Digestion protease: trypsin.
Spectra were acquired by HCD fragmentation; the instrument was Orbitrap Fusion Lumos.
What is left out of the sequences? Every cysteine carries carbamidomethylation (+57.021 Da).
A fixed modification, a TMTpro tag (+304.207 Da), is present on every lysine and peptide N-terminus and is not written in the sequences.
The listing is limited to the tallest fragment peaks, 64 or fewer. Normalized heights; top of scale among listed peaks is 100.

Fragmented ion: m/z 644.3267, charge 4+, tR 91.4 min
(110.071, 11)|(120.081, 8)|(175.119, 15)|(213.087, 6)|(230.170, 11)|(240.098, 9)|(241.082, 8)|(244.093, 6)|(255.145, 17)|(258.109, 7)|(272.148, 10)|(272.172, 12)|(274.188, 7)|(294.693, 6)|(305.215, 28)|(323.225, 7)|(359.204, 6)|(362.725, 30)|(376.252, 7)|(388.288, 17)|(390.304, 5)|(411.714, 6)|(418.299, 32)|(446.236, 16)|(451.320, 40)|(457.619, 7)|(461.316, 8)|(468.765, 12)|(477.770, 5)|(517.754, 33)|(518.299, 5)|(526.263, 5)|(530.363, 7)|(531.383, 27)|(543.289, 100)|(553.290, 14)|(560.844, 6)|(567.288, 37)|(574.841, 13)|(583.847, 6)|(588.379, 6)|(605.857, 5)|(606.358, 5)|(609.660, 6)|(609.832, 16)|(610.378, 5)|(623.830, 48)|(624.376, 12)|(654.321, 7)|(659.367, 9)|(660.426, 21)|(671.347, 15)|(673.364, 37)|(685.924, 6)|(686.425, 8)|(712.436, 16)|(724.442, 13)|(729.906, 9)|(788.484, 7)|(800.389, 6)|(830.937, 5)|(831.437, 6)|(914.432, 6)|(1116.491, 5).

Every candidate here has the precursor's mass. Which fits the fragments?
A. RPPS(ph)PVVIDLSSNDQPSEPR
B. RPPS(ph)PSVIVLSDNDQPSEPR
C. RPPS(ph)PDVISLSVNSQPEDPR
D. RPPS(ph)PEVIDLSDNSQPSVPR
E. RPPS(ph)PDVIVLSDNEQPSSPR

Answer: E

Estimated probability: 99%
Interpreted peaks: y1 at 175.119, y2 at 272.172, y3 at 359.204, y4 at 446.236, y5 at 543.289, y5++ at 272.148, y6 at 671.347, y7 at 800.389, y8 at 914.432, y10 at 1116.491, b1 at 461.316, b4++ at 411.714, b6++ at 517.754, b7++ at 567.288, b8++ at 623.830, b9++ at 673.364, b10++ at 729.906, b12++ at 830.937, y2-NH3 at 255.145, y5-NH3 at 526.263, y6-NH3 at 654.321, b4-H3PO4 at 724.442, b4-H3PO4++ at 362.725, b6-H3PO4++ at 468.765, b7-H3PO4++ at 518.299, b8-H3PO4++ at 574.841, b9-H3PO4++ at 624.376, internal PD at 213.087, internal EQ-H2O at 240.098, internal NE at 244.093, internal EQ at 258.109, cleaved tag at 305.215, b12++ isotope at 831.437